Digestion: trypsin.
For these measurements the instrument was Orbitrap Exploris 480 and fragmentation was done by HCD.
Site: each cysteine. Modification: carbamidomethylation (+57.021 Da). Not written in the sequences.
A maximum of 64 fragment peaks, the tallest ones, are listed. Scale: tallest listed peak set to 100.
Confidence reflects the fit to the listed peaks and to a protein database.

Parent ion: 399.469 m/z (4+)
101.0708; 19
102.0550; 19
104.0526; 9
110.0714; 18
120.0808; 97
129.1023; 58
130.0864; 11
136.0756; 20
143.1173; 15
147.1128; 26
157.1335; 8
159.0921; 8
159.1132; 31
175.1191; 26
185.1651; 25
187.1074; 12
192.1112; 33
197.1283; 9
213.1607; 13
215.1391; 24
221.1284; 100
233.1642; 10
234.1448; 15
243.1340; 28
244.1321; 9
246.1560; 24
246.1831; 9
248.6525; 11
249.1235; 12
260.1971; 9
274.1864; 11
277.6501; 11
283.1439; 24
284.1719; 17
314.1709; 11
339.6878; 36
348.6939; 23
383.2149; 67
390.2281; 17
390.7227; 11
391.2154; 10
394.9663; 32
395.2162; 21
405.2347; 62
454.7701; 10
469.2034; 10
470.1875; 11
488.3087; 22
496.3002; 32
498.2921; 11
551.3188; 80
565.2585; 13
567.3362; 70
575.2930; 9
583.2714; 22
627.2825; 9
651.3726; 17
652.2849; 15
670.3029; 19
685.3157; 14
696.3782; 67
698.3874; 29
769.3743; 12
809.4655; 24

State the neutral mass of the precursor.
1593.847 Da; that is (m/z − 1.00728) times 4.

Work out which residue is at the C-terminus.
Arginine, written R.

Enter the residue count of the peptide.
A total of 14 residues.

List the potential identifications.
* QDDKLSVLEAIHAR (99%)

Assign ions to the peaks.
y5 (567.3362), y3 (383.2149), y6 (696.3782), y7(2+) (405.2347), y6-H2O(2+) (339.6878), y3(2+) (192.1112), parent-H2O(4+) (394.9663), y4 (496.3002), SV-CO internal (159.1132), LE internal (243.1340), y1 (175.1191), VL-CO internal (185.1651), LE-CO internal (215.1391), y2 (246.1560), y7 (809.4655), y6(2+) (348.6939), b5-NH3 (583.2714), parent-NH3(4+) (395.2162), a1 (101.0708), imm(E) (102.0550), b6-NH3 (670.3029), imm(H) (110.0714), y5(2+) (284.1719), VL internal (213.1607), b7-NH3 (769.3743), SV internal (187.1074), LEA internal (314.1709), b4-NH3 (470.1875), y4(2+) (248.6525), y8(2+) (454.7701), b4-H2O (469.2034)